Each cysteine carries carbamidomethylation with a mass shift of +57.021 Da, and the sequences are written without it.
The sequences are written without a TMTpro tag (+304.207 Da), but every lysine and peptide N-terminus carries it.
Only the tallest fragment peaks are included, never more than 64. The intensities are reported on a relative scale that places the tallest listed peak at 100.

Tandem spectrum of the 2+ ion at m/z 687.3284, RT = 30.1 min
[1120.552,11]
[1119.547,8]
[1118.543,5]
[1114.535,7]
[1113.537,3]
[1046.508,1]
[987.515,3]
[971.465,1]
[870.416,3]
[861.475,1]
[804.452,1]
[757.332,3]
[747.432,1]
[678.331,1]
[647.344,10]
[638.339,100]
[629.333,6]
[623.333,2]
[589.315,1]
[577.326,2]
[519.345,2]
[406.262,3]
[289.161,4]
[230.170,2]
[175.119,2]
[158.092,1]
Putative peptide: TLGGGGGGGS[Phospho]GGR (confidence 99%)
Error: +0.1 ppm
Intensity explained: 67%
Backbone bonds with an ion: 7 of 12
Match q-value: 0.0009
From protein: SRC kinase signaling inhibitor 1 (SRCIN1, Q9C0H9)
Protein positions: 30-42
Organism: Homo sapiens
Stretches of unproven order: G9-S10
Explained peaks: y1-NH3+ at 158.09, y1+ at 175.12, y3+ at 289.16, b1+ at 406.26, b2+ at 519.35, prec-H3PO4++ at 638.34, b6+ at 747.43, y11-H3PO4+ at 757.33, b7+ at 804.45, b8+ at 861.48, y12-H3PO4+ at 870.42, b10-H3PO4+ at 987.52

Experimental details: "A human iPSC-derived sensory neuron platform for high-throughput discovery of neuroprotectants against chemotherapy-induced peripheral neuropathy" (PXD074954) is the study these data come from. Organism: Homo sapiens. Sample conditions: run type: fraction series; extract: Fe-NTA phosphopeptide enrichment; fraction: 16. Proteolysis: trypsin. Spectra were acquired by HCD fragmentation; the instrument was Orbitrap Ascend.